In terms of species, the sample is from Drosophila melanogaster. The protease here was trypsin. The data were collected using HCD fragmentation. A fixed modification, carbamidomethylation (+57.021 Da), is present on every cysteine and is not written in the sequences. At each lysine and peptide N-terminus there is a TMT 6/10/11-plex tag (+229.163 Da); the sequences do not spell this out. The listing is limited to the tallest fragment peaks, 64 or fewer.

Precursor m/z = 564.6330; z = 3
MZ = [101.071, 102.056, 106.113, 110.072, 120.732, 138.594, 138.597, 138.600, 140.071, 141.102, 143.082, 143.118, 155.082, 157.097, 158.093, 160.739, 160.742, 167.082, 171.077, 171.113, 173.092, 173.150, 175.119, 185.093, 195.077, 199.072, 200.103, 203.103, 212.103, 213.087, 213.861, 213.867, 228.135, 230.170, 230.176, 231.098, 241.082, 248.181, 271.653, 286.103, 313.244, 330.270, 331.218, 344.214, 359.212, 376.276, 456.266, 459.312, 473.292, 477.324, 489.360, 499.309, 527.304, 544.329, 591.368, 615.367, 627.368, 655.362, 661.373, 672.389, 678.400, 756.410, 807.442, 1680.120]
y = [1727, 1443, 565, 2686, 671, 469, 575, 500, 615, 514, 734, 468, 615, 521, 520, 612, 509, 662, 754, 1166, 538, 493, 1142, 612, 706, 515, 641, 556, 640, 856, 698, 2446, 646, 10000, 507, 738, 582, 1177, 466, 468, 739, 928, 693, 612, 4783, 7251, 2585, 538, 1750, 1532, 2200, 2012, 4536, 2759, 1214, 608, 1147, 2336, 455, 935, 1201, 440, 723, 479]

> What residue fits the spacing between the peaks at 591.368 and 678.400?
The separation is 87.032, consistent with serine (S) at residue mass 87.032.

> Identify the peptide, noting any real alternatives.
EPAQTEESNTK (confidence 99%)

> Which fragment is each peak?
immonium Q 101.071; immonium E 102.056; tag ion 230.170; a1 331.218; b1 359.212; y1 376.276; b2 456.266; y2-H2O 459.312; y2 477.324; a3 499.309; b3 527.304; y3 591.368; a4 627.368; b4 655.362; y4-NH3 661.373; y4 678.400; b5 756.410; y5 807.442

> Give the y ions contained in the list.
y1, y2, y3, y4 and y5.

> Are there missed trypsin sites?
None.

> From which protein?
SD17909p (Cnx99A, Q86P47), residues 658 to 668.